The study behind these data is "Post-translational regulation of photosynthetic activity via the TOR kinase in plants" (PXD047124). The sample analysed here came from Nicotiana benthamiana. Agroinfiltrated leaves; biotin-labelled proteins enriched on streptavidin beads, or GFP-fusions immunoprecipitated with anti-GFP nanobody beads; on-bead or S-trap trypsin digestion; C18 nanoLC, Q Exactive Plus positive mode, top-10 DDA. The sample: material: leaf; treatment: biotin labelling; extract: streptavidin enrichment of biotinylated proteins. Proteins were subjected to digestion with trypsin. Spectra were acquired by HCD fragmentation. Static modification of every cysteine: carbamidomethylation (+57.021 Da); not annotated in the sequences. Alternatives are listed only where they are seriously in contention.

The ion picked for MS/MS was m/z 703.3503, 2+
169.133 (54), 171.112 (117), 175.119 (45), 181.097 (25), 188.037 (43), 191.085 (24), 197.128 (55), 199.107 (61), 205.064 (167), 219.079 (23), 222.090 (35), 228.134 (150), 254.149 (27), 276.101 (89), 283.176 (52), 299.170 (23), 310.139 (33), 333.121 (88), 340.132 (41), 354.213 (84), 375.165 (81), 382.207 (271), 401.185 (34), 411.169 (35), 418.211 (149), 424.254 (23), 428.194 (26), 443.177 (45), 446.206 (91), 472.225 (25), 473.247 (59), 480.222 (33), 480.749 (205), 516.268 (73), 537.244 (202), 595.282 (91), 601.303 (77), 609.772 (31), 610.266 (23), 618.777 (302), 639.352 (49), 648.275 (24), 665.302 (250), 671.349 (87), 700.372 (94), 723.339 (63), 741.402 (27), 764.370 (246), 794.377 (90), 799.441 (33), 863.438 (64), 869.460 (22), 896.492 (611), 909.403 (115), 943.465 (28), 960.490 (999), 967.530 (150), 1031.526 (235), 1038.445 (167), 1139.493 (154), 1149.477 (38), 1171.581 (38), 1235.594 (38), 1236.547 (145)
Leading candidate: GIGM[+15.9949]APVVQGGM[+15.9949]TR [near certain, 99%]
PTMs: oxidation on M4 and oxidation on M12
Intensity explained: 72%
Bonds covered: 10 of 13
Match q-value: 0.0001
Protein: Protein PLANT CADMIUM RESISTANCE 2 (LOC107811547, A0A1S4BT66)
Location: 167-180
Observed mass: 1404.686 Da
Residues the ladder does not order: G1-I2, G11-T13
Peak identities: 169.13 int. PV-CO, 171.11 b2, 175.12 y1, 191.09 int. M[+15.9949]A-CO, 197.13 int. PV, 205.06 int. GM[+15.9949], 219.08 int. M[+15.9949]A, 228.13 b3, 276.10 int. GM[+15.9949]A, 375.17 b4, 382.21 b5-CH4SO, 418.21 a5, 424.25 int. PVVQ, 428.19 b5-H2O, 446.21 b5, 473.25 y5-CH4SO, 480.22 y4, 480.75 y9^2, 516.27 y10^2, 537.24 y5, 601.30 y6-CH4SO, 648.28 y6-NH3, 665.30 y6, 671.35 parent-CH4SO^2, 700.37 y7-CH4SO, 741.40 b8, 764.37 y7, 799.44 y8-CH4SO, 863.44 y8, 869.46 b9, 896.49 y9-CH4SO, 943.47 y9-NH3, 960.49 y9, 967.53 y10-CH4SO, 1031.53 y10, 1171.58 y12-CH4SO, 1235.59 y12
Likely co-fragmented peptide: AVPTEDAQGYAER, charge 2, m/z 703.83; its peaks: 595.28 y5, 723.34 y6, 794.38 y7, 909.40 y8, 1038.45 y9, 1139.49 y10, 1236.55 y11